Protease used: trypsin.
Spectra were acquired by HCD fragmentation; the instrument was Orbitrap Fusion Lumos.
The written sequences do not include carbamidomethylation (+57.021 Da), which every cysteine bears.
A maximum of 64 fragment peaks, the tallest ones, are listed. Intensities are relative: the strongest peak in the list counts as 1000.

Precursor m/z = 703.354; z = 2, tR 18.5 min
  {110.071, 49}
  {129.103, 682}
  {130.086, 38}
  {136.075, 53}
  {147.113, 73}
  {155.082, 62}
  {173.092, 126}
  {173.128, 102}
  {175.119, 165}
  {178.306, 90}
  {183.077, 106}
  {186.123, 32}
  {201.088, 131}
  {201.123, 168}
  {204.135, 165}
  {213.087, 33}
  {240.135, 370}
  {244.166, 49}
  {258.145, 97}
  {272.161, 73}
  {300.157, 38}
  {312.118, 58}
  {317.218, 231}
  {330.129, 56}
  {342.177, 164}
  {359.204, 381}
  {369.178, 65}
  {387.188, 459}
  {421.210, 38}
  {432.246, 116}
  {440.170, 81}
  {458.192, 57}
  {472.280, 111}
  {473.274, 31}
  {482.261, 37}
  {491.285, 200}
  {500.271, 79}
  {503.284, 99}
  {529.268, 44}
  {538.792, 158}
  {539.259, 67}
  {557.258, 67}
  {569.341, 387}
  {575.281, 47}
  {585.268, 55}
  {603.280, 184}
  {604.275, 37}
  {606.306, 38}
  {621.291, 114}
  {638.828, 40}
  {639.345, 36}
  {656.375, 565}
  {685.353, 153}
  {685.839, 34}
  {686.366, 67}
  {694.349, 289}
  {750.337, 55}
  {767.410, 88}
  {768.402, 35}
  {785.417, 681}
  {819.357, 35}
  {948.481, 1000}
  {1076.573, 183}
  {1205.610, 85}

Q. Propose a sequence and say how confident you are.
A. EAEKYESPIPSR
Certainty: 99%

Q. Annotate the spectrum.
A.
136.075,Imm-Y
173.092,a(2)+
175.119,y(1)+
183.077,b(2)-H2O+
201.088,b(2)+
240.135,int. EK-H2O
258.145,int. EK
312.118,b(3)-H2O+
330.129,b(3)+
342.177,y(3)-NH3+
359.204,y(3)+
421.210,int. EKY
538.792,y(9)++
569.341,y(5)+
603.280,b(5)-H2O+
621.291,b(5)+
638.828,y(11)++
639.345,y(6)-NH3+
656.375,y(6)+
694.349,prec-H2O++
750.337,b(6)+
767.410,y(7)-H2O+
785.417,y(7)+
819.357,b(7)-H2O+
948.481,y(8)+
1076.573,y(9)+
1205.610,y(10)+

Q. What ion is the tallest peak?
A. m/z: 948.481 | Ion: y(8)+ | Description: the last 8 residues (YESPIPSR), charge 1+

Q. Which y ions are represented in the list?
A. y1, y3, y5, y6, y7, y8, y9, y10 and y11.